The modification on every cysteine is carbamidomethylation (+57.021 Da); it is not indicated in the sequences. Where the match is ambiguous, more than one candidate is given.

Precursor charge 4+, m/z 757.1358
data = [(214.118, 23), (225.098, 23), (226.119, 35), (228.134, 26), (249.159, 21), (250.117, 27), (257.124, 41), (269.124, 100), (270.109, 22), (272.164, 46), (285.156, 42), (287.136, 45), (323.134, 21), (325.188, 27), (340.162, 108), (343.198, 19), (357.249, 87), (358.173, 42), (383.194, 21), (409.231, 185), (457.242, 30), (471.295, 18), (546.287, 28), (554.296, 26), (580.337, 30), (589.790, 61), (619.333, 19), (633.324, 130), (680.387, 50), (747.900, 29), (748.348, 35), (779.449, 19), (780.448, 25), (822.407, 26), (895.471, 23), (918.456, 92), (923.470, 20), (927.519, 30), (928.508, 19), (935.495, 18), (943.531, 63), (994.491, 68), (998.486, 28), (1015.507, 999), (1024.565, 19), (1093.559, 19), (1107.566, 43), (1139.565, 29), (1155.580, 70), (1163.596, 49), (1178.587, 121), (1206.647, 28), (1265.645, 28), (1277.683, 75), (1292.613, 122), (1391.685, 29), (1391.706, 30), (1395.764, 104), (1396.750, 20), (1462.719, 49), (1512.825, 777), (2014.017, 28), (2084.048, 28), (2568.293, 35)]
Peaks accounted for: 409.231 is y3; 546.287 is y4; 633.324 is y5; 748.348 is y6; 918.456 is y8; 1015.507 is y9; 589.790 is y10++; 1292.613 is y11; 1391.685 is y12; 1462.719 is y13; 2084.048 is y19; 1163.596 is y21++; 287.136 is b3; 358.173 is b4; 457.242 is b5; 998.486 is y9-NH3; 269.124 is b3-H2O; 270.109 is b3-NH3; 340.162 is b4-H2O; 214.118 is internal-NV; 225.098 is internal-SH; 285.156 is internal-AVN; 343.198 is internal-ATAV; 383.194 is internal-PGLD
Best match: NATAVATALEASHNVIAVNYPGLDSHPHR
Est. probability: 99%
Modifications: none; Elemental formula: C131H205N41O42; Theoretical neutral mass: 3024.5166 Da; Mass error: -0.8 ppm; Explained intensity: 51%; Protein's organism: Verticillium dahliae; Order taken from the database: N1-T3, A6-A8, L9-E10, A11-I16, G22-L23, P27-R29

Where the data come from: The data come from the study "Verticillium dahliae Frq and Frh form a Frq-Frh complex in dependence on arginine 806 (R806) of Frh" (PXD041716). This one is from Verticillium dahliae JR2. Sample details: strain: JR2; material: mycelium; medium: simulated xylem medium; time: 2 days; extract: GFP pull-down eluate. Cleavage enzyme: trypsin. The spectra were recorded on Q Exactive HF. Fragment peaks have been charge-reduced to 1+ wherever their charge could be determined.